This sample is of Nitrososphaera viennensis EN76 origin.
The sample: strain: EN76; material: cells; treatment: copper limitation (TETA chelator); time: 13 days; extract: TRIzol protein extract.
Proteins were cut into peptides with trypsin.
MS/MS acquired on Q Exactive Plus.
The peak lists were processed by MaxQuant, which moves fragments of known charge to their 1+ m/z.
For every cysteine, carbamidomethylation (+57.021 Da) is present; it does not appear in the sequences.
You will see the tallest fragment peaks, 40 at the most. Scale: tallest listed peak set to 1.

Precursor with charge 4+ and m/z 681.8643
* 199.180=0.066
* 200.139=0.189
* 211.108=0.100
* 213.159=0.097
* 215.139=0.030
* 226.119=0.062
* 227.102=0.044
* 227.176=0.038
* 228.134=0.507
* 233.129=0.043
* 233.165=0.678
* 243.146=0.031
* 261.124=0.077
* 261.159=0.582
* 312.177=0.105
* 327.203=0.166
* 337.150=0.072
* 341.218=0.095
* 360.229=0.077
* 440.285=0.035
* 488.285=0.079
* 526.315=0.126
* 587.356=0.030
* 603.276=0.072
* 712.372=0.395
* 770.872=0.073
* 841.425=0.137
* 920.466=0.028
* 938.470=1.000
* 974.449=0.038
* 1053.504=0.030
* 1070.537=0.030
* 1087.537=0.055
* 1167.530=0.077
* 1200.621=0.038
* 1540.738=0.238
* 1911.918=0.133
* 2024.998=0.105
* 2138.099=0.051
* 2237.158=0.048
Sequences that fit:
* FLVQVIIENKPYINDPEGETIHR (very strong, 99%)
Calculated mass: 2723.4283 Da
Error: -0.1 ppm
Matched intensity: 93%
Cleavages seen: 14 of 22
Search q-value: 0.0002
Protein's organism: Nitrososphaera viennensis
Measured neutral mass: 2723.428 Da
What each peak is: {"938.470": "y8", "233.165": "a2", "261.159": "b2", "228.134": "int(VQ)", "712.372": "y6", "1540.738": "y13", "200.139": "int(VQ-28)", "327.203": "int(VQV)", "841.425": "y7", "1911.918": "y16", "526.315": "y4", "312.177": "y2", "2024.998": "y17", "213.159": "int(LV)", "341.218": "int(LVQ)", "488.285": "b4", "1167.530": "y10", "261.124": "int(PY)", "360.229": "b3", "770.872": "y13^2", "603.276": "int(PYIND)", "199.180": "int(II-28)", "2138.099": "y18", "2237.158": "y19", "227.102": "int(PE)", "233.129": "int(PY-28)", "227.176": "int(II)", "440.285": "int(LVQV)", "243.146": "b2-18", "215.139": "int(TI)", "587.356": "b5", "1053.504": "y9", "920.466": "y8-18"}